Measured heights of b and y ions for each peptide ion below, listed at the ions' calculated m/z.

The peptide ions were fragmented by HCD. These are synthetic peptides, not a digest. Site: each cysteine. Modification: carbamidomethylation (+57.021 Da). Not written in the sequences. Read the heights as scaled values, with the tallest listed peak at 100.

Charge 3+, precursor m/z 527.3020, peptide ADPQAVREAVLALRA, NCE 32
187.071	12	b(2)
430.277	15	y(4)
434.220	4	b(8)(2+)
584.862	19	y(11)(2+)
648.891	28	y(12)(2+)
697.417	100	y(13)(2+)
713.467	4	y(7)
754.931	2	y(14)(2+)
867.432	5	b(8)

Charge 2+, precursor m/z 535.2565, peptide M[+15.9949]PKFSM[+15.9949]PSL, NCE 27
132.102	14	y(1)
219.134	7	y(2)
245.095	6	b(2)
316.187	79	y(3)
373.190	5	b(3)
377.667	23	b(6)(2+)
426.193	7	b(7)(2+)
463.222	2	y(4)
469.709	50	b(8)(2+)
520.259	6	b(4)
607.291	10	b(5)
754.326	100	b(6)
825.417	4	y(7)
922.470	8	y(8)
938.411	14	b(8)

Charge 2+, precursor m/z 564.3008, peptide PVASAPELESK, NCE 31
147.113	24	y(1)
197.128	67	b(2)
234.145	14	y(2)
268.166	24	b(3)
355.198	5	b(4)
363.187	6	y(3)
426.235	6	b(5)
476.271	5	y(4)
523.287	3	b(6)
702.367	50	y(6)
773.404	15	y(7)
860.436	33	y(8)
931.473	100	y(9)
1030.542	23	y(10)

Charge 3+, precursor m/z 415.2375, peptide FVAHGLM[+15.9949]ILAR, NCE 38
175.119	100	y(1)
246.156	45	y(2)
247.144	9	b(2)
359.240	64	y(3)
395.236	14	y(7)(2+)
463.766	25	y(8)(2+)
472.324	59	y(4)
512.262	15	b(5)
619.360	7	y(5)
625.346	19	b(6)
732.444	5	y(6)
772.381	9	b(7)
789.465	31	y(7)

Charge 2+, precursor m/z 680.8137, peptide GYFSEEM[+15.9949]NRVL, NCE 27
132.102	4	y(1)
221.092	42	b(2)
231.170	7	y(2)
368.160	23	b(3)
387.271	6	y(3)
455.193	8	b(4)
497.237	5	y(8)(2+)
501.314	16	y(4)
565.732	21	b(9)(2+)
570.771	46	y(9)(2+)
615.266	9	b(10)(2+)
648.350	20	y(5)
713.278	4	b(6)
777.392	43	y(6)
906.435	39	y(7)
993.467	100	y(8)
1130.457	17	b(9)
1140.535	44	y(9)

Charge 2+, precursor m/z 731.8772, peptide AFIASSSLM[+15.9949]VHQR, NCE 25
175.119	23	y(1)
219.113	91	b(2)
303.178	30	y(2)
332.197	86	b(3)
403.234	28	b(4)
490.266	22	b(5)
530.764	33	y(9)(2+)
539.305	27	y(4)
566.282	72	y(10)(2+)
622.824	79	y(11)(2+)
686.340	20	y(5)
799.424	49	y(6)
886.456	52	y(7)
973.488	83	y(8)
1023.518	26	b(10)
1060.520	99	y(9)
1131.557	100	y(10)
1244.642	31	y(11)

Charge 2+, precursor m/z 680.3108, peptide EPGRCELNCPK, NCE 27
147.113	1	y(1)
244.166	19	y(2)
404.196	4	y(3)
518.239	2	y(4)
567.263	2	y(9)(2+)
615.790	100	y(10)(2+)
631.323	4	y(5)
729.298	1	b(6)
842.383	3	b(7)
920.396	3	y(7)
956.425	4	b(8)
1116.456	9	b(9)

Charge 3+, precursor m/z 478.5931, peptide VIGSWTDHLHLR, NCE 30
175.119	10	y(1)
213.160	15	b(2)
270.181	1	b(3)
288.203	9	y(2)
338.206	8	y(5)(2+)
395.720	4	y(6)(2+)
425.262	16	y(3)
446.243	9	y(7)(2+)
538.346	12	y(4)
539.283	15	y(8)(2+)
582.799	11	y(9)(2+)
611.310	100	y(10)(2+)
667.852	16	y(11)(2+)
675.405	17	y(5)
790.432	15	y(6)
891.480	17	y(7)
1077.559	1	y(8)

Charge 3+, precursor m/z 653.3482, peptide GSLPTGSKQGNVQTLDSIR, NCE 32
145.061	3	b(2)
175.119	13	y(1)
258.145	3	b(3)
288.203	2	y(2)
302.177	1	y(5)(2+)
352.701	1	y(6)(2+)
355.198	2	b(4)
375.235	27	y(3)
416.730	3	y(7)(2+)
456.245	1	b(5)
466.264	1	y(8)(2+)
490.262	26	y(4)
514.262	1	b(11)(2+)
563.796	1	b(12)(2+)
603.346	24	y(5)
679.873	7	y(12)(2+)
704.394	57	y(6)
723.389	4	y(13)(2+)
734.891	1	b(15)(2+)
751.900	29	y(14)(2+)
802.424	36	y(15)(2+)
832.452	35	y(7)
850.950	100	y(16)(2+)
856.452	2	b(9)
907.492	1	y(17)(2+)
913.474	1	b(10)
931.521	8	y(8)
1027.517	3	b(11)
1045.564	2	y(9)
1102.585	12	y(10)
1126.585	2	b(12)
1230.644	10	y(11)
1358.739	1	y(12)
1502.792	1	y(14)

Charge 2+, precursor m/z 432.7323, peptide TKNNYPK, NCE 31
147.113	26	y(1)
244.166	57	y(2)
382.208	40	y(6)(2+)
635.315	100	y(5)

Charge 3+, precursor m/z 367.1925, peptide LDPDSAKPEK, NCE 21
147.113	2	y(1)
187.108	1	y(3)(2+)
229.118	15	b(2)
276.155	1	y(2)
330.190	1	y(6)(2+)
373.208	4	y(3)
387.703	2	y(7)(2+)
436.230	100	y(8)(2+)
493.743	22	y(9)(2+)
501.303	1	y(4)
572.340	1	y(5)
599.267	1	b(6)
659.372	6	y(6)
774.399	6	y(7)